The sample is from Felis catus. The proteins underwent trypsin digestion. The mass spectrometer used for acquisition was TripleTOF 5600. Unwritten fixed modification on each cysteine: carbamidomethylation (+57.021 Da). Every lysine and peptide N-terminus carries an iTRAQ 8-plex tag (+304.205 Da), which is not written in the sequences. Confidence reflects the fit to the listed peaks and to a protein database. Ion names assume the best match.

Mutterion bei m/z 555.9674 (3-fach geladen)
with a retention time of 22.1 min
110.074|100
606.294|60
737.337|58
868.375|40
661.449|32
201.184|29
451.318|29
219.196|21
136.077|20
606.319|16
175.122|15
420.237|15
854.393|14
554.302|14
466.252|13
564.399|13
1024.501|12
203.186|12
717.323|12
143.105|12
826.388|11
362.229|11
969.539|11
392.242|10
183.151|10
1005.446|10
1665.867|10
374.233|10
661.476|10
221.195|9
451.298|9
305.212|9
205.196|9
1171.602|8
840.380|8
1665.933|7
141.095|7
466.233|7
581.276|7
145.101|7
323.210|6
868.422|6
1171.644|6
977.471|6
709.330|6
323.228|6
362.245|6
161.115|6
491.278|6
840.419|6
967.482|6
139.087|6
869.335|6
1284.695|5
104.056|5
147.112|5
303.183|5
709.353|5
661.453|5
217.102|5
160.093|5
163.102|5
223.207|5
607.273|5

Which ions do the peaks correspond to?
104.056: M immonium, 110.074: H immonium, 305.212: intact tag, 362.229: b_1, 451.318: y_1, 491.278: b_2, 564.399: y_2, 606.294: b_3, 661.453: y_3, 737.337: b_4, 840.380: a_5, 868.375: b_5, 1005.446: b_6

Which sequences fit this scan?
GEDMMHPLK 99%

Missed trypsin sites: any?
Zero missed sites.

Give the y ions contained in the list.
y1, y2 and y3.

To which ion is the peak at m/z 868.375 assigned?
m/z 868.375 represents b_5, namely the first 5 residues (GEDMM), charge 1+.

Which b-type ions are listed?
b1, b2, b3, b4, b5 and b6.